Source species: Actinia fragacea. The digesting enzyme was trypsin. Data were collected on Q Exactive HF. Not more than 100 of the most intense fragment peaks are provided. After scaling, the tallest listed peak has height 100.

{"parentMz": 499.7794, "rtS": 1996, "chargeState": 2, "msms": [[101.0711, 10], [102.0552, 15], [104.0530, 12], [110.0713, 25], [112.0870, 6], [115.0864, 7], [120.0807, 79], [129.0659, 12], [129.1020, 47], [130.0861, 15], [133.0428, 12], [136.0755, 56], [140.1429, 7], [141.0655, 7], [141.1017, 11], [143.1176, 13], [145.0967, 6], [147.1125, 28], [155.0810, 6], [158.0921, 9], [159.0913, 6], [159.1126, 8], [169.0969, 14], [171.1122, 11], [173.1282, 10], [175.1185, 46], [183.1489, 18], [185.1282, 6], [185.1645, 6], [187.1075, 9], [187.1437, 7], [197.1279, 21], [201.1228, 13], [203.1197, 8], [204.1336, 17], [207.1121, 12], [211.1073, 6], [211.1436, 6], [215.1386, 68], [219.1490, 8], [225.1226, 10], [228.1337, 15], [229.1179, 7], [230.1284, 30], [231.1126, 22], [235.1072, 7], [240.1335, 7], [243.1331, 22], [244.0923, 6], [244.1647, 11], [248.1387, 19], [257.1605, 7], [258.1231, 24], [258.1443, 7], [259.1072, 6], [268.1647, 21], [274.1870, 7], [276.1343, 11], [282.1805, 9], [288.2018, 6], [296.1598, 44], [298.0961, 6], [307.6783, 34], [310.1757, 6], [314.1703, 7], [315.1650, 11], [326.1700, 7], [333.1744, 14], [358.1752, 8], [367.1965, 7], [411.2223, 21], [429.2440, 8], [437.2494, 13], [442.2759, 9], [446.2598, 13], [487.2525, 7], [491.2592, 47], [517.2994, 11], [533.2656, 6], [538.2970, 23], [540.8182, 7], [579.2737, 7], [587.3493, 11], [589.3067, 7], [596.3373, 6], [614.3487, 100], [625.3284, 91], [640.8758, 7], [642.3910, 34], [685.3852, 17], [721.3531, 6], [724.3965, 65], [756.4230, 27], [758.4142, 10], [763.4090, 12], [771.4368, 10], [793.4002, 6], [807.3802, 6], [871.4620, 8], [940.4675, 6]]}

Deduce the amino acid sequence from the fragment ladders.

Given a precursor m/z of 499.7794 and a charge of 2+, the neutral mass equals 997.544 Da.

y series | from C-terminus | start H2O + H+ (19.018):
y1 147.1125: +128.0947 = K
y2 204.1336: +57.0211 = G
y3 333.1744: +129.0408 = E
y4 446.2598: +113.0854 = L/I
y5 517.2994: +71.0396 = A
y6 614.3487: +97.0493 = P
y7 685.3852: +71.0365 = A
y8 756.4230: +71.0378 = A
Subtracting the last y ion from MH+: 242.13 = a gap that may be E + L/I, or K + N (this step gives no order)

b series, read from the N-terminus, starting from a proton (1.007):
b2 243.1331: +242.1258 = a gap that may be E + L/I, or K + N (this step gives no order)
b3 314.1703: +71.0372 = A

So far the sequence reads <gap 242.1258>AAPALEGK, with masses in place of the unread parts. Any L could be I.

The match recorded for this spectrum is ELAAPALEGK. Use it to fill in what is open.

242.1258 = EL (calculated 242.127)
The peptide's calculated mass is 997.544 Da.

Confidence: 99%
Peak identities: y1+ at 147.1125, y2+ at 204.1336, y3+ at 333.1744, y4+ at 446.2598, y5+ at 517.2994, y6+ at 614.3487, y6++ at 307.6783, y7+ at 685.3852, y8+ at 756.4230, b2+ at 243.1331, b3+ at 314.1703, y1-H2O+ at 129.1020, y1-NH3+ at 130.0861, y2-NH3+ at 187.1075, y3-H2O+ at 315.1650, y6-H2O+ at 596.3373, b2-H2O+ at 225.1226, b3-H2O+ at 296.1598, b4-H2O+ at 367.1965, a1+ at 102.0552, a2+ at 215.1386, int AAP at 240.1335, int PAL at 282.1805, int PALE at 411.2223